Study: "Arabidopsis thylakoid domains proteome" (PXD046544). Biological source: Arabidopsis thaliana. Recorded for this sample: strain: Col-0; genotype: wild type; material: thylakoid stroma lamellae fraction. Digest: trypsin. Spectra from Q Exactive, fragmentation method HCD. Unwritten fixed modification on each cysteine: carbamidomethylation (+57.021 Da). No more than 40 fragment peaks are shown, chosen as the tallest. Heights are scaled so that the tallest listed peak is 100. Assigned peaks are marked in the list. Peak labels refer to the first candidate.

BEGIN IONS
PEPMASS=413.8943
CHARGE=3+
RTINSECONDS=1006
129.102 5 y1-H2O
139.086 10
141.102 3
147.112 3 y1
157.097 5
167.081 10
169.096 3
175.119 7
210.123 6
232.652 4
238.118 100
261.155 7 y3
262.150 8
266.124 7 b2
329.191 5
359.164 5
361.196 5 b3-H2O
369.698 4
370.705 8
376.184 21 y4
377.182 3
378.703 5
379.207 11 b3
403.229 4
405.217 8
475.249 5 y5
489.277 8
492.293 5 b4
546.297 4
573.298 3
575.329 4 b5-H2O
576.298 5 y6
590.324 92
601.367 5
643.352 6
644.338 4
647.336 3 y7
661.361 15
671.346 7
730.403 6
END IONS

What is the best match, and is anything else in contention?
{"HQLITATVN[Deamidated]GGK": 0.99}

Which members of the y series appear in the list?
y1, y3, y4, y5, y6 and y7.